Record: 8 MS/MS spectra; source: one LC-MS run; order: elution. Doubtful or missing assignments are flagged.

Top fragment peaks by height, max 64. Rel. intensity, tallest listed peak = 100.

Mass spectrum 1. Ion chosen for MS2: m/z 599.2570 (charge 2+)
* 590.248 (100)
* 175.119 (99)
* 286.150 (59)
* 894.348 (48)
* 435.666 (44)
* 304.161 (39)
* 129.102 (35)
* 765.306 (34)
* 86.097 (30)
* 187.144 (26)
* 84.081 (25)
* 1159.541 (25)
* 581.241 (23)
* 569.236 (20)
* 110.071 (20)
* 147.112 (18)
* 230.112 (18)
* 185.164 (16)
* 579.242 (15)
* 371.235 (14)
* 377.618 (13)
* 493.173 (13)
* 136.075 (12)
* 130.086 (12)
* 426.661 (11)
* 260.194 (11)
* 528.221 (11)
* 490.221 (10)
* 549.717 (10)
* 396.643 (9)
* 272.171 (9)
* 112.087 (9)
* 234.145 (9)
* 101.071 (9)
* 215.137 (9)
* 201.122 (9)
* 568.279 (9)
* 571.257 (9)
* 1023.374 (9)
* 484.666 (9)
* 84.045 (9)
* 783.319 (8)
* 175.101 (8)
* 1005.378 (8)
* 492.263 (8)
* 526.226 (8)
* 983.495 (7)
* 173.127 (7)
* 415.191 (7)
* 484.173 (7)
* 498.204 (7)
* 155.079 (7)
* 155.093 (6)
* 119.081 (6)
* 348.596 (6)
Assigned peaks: precursor-H2O^2 590.25 | y1 175.12 | y2-H2O 286.15 | b8 894.35 | y2 304.16 | b7 765.31 | immonium L/I 86.10 | a2 185.16 | b5 579.24 | y8^2 493.17 | y4 490.22 | y9^2 549.72 | immonium R-NH3 112.09 | y8-NH3^2 484.67 | immonium E-H2O 84.05 | b9-H2O 1005.38 | y3-H2O 415.19 | y8-H2O^2 484.17
Top hit: VLDVNEGEER plus a calcium ion in place of two protons (+37.947 Da), site not determined
ID confidence: 90%
Runners-up: none

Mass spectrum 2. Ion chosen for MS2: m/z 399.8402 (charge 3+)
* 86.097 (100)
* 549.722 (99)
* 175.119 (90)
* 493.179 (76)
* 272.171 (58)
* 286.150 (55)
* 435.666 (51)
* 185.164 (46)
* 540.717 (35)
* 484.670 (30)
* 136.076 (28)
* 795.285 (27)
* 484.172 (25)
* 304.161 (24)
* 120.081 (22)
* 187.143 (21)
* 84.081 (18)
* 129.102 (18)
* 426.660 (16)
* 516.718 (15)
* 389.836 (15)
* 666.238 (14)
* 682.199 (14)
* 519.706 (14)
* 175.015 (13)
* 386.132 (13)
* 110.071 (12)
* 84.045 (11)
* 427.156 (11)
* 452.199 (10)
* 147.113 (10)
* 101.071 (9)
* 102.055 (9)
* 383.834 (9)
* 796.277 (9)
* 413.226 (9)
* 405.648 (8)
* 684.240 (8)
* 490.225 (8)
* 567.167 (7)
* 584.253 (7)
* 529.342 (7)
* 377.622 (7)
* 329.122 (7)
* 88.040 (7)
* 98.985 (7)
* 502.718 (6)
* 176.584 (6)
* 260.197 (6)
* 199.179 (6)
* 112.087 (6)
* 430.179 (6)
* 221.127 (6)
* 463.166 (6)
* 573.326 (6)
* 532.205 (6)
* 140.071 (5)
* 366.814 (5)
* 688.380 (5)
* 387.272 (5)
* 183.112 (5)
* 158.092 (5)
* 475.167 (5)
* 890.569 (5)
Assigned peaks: immonium L/I 86.10 | y9^2 549.72 | y1 175.12 | y8^2 493.18 | y2-H2O 286.15 | y7^2 435.67 | a2 185.16 | y9-H2O^2 540.72 | y8-NH3^2 484.67 | y8-H2O^2 484.17 | y2 304.16 | y7-H2O^2 426.66 | y6^2 386.13 | immonium E-H2O 84.05 | y7-NH3^2 427.16 | immonium E 102.06 | y4 490.23 | y6-NH3^2 377.62 | y8^3 329.12 | immonium D 88.04 | immonium R-NH3 112.09 | y1-NH3 158.09
Top hit: VLDVNEGEER, carrying a calcium ion in place of two protons (+37.947 Da) at an undetermined site
ID confidence: 90%
Runners-up: none

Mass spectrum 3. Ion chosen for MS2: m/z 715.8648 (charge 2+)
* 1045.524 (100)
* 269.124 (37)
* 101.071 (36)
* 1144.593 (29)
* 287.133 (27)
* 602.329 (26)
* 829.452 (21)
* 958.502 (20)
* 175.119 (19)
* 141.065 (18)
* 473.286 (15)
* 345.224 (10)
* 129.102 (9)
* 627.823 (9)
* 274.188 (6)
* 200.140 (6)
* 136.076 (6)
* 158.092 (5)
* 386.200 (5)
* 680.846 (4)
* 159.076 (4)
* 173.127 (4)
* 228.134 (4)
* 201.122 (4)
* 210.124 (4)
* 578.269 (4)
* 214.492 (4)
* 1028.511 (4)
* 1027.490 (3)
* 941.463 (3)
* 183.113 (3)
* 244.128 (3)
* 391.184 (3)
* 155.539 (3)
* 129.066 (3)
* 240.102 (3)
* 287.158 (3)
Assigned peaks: y9 1045.52 | b3-H2O 269.12 | immonium Q 101.07 | y10 1144.59 | b3 287.13 | y5 602.33 | y7 829.45 | y8 958.50 | y1 175.12 | b2-H2O 141.07 | y4 473.29 | y3 345.22 | y11-H2O^2 627.82 | y2 274.19 | internal-QV-CO 200.14 | y1-NH3 158.09 | b4 386.20 | b2 159.08 | internal-QV 228.13 | y9-NH3 1028.51 | y8-NH3 941.46
Top hit: GTQVSENLQ[Deamidated]QAVR
ID confidence: 95%
Runners-up: none
Calculated mass: 1429.7161 Da; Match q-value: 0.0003

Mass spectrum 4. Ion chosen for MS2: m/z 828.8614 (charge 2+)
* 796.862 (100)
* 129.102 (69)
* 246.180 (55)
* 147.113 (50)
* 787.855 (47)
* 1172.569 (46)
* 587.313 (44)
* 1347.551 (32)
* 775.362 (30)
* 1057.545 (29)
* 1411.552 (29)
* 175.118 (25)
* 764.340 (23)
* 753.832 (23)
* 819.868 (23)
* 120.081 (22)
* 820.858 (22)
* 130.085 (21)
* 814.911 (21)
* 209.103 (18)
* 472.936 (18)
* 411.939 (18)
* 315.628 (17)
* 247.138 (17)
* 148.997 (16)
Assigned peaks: precursor-CH4SO^2 796.86 | y1-H2O 129.10 | y2 246.18 | y1 147.11 | b12-CH4SO 1347.55 | y6 775.36 | b12 1411.55 | y13^2 764.34 | precursor-H2O^2 819.87 | y1-NH3 130.09
Top hit: EM[Oxidation]GSYALNNYTEVK with a sodium ion in place of a proton (+21.982 Da); the site is not settled
ID confidence: 40%
Runners-up: none

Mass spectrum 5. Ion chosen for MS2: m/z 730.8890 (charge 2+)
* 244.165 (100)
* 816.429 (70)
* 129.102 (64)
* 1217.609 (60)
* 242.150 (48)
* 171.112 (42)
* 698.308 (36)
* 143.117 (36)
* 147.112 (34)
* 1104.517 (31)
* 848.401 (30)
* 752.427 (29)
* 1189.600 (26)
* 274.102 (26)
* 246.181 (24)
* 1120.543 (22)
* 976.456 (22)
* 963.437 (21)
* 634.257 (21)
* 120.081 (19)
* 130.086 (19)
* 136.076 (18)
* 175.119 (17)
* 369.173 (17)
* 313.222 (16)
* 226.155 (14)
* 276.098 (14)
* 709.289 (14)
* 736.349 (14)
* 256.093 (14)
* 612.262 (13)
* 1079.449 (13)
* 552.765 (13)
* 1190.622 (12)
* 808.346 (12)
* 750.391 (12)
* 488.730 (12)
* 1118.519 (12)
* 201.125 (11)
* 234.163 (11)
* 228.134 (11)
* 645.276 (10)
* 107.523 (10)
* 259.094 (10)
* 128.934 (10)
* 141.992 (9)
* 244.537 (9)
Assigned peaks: y2 244.17 | y1-H2O 129.10 | b11 1217.61 | b3 242.15 | b2 171.11 | a2 143.12 | y1 147.11 | b10 1104.52 | b8 848.40 | y9 1120.54 | b9 976.46 | y1-NH3 130.09 | y2-H2O 226.16 | internal-VQ 228.13
Top hit: VAAVQIEDQQLPK with a sodium ion in place of a proton (+21.982 Da) (unlocalised)
ID confidence: 90%
Runners-up: none

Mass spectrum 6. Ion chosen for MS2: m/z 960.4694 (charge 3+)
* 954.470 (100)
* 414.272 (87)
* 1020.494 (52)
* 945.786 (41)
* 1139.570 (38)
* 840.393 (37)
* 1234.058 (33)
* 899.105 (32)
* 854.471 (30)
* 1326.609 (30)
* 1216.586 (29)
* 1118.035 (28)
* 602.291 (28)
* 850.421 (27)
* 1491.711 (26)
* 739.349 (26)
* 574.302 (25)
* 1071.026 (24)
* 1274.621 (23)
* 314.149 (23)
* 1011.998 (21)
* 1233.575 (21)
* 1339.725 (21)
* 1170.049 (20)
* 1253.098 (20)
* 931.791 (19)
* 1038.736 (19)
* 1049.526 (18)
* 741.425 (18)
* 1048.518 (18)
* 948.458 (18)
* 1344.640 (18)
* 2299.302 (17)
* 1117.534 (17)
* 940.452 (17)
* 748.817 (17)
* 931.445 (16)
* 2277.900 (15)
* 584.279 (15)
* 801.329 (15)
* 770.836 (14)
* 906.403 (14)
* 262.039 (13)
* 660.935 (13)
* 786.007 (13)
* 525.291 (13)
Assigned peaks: precursor-H2O^3 954.47 | y4 414.27 | y19^2 1020.49 | y21^2 1139.57 | b9 840.39 | y26^3 899.11 | b7 602.29 | b8 739.35 | y20^2 1071.03 | y25^2 1274.62 | b3-H2O 314.15 | y19-NH3^2 1012.00 | b24^2 1233.58 | y7 741.43 | b7-H2O 584.28 | b15^2 770.84
Top hit: SPFGGGVHTPELHADSLEGLVAQQPGLK + a calcium ion in place of two protons (+37.947 Da) (site open)
ID confidence: 40%
Runners-up: none

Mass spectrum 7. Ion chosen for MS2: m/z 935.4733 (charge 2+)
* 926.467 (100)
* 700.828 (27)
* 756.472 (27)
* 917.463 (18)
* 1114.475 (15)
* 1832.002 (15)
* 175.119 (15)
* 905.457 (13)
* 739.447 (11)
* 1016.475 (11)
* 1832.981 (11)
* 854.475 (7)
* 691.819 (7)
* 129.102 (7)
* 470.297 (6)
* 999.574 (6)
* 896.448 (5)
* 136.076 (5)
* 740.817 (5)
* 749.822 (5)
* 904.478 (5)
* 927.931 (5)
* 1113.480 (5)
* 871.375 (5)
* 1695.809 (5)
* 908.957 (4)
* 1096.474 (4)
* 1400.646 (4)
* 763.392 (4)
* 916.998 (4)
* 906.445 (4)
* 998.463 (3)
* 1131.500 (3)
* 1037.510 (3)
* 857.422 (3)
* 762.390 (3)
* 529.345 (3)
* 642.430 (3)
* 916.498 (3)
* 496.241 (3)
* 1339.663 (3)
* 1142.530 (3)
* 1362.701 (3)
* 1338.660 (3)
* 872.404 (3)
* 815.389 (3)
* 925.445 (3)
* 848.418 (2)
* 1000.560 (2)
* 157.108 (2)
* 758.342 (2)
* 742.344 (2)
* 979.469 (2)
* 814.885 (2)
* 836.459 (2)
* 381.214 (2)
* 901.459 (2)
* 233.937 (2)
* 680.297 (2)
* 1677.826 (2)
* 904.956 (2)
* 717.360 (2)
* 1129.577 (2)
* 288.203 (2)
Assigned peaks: precursor-H2O^2 926.47 | y13^2 700.83 | y7 756.47 | b10 1114.48 | y1 175.12 | y7-NH3 739.45 | y13-H2O^2 691.82 | b4 470.30 | immonium Y 136.08 | y14-NH3^2 749.82 | b8 904.48 | y13 1400.65 | y10 1037.51 | y5 529.35 | y6 642.43 | y15^2+i 815.39 | b16^2 848.42 | y1-H2O 157.11 | y14^2 758.34 | y15^2 814.89 | b16-H2O 1677.83 | y2 288.20
Top hit: KLLDYAEAGDNIGALLR plus a calcium ion in place of two protons (+37.947 Da), site not determined
ID confidence: 90%
Runners-up: none

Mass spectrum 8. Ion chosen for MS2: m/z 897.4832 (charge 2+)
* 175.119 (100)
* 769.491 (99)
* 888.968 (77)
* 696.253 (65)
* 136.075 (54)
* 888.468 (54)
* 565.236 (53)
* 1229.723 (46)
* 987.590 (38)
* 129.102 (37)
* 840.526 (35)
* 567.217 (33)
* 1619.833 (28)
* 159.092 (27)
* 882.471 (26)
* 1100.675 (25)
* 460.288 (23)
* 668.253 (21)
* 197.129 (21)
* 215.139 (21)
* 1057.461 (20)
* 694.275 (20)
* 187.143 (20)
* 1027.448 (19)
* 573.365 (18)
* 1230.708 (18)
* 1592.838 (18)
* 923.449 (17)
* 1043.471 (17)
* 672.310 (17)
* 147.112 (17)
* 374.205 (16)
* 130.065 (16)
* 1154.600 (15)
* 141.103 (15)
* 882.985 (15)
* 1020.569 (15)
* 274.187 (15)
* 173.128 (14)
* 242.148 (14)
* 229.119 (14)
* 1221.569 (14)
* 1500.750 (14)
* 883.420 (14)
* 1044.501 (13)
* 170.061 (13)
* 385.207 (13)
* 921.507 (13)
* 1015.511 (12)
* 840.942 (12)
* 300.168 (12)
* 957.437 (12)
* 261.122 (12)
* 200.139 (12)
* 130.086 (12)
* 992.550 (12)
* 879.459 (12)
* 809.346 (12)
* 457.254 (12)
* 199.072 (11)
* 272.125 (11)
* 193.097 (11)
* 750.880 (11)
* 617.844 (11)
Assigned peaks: y1 175.12 | y7 769.49 | precursor-NH3^2 888.97 | precursor-H2O^2 888.47 | b4 565.24 | y11 1229.72 | y9 987.59 | y8 840.53 | b14 1619.83 | immonium W 159.09 | y10 1100.68 | y4 460.29 | internal-PV 197.13 | b5 694.28 | y5 573.37 | y2 274.19 | b10 1221.57 | y14^2 840.94 | b2 300.17
Top hit: IWQDEIFAPVLSVVR with a sodium ion in place of a proton (+21.982 Da); the site is not settled
ID confidence: 90%
Runners-up: none

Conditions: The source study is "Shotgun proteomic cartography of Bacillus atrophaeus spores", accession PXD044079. The sample was prepared from Bacillus atrophaeus ATCC 9372. Sample conditions: strain: ATCC 9372; material: spores; extract: SDS-PAGE single band, trypsin digest. The digestion used trypsin. MS used: Q Exactive HF.